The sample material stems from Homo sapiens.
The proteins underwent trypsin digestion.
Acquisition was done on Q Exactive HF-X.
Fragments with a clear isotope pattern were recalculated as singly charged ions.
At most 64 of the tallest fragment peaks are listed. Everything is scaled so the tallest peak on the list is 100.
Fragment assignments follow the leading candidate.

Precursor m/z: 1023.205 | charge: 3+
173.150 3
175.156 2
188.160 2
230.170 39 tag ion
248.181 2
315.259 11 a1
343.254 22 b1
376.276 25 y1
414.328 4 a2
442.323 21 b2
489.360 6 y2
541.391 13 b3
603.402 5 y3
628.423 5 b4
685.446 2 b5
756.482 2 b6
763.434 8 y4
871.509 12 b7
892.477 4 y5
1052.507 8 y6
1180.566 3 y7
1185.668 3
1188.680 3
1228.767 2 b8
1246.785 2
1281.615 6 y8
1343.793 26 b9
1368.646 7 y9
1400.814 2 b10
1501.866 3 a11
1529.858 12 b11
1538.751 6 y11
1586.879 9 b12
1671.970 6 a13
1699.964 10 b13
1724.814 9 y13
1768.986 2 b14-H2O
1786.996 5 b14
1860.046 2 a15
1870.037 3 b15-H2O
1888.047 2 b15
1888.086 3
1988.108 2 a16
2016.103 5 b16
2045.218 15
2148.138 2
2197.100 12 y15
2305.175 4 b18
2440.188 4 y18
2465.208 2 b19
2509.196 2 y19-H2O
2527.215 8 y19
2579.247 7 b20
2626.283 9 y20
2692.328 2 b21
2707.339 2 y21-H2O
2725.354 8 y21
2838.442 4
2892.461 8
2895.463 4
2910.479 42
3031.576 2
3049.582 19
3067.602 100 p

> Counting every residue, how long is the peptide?
Length: 22 residues.

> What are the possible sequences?
[+229.1629]-LVVSGADK[+229.1629]DGEGLSTQC[+57.0215]EC[+57.0215]NIK[+229.1629]
Posterior probability: 99%

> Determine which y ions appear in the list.
y1, y2, y3, y4, y5, y6, y7, y8, y9, y11, y13, y15, y18, y19, y20 and y21.

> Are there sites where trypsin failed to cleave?
Yes, 1: after K8.

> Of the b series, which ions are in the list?
b1, b2, b3, b4, b5, b6, b7, b8, b9, b10, b11, b12, b13, b14, b15, b16, b18, b19, b20 and b21.

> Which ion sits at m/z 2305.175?
The ion at m/z 2305.175 is b18, corresponding to the first 18 residues (LVVSGADKDGEGLSTQCE), charge 1+.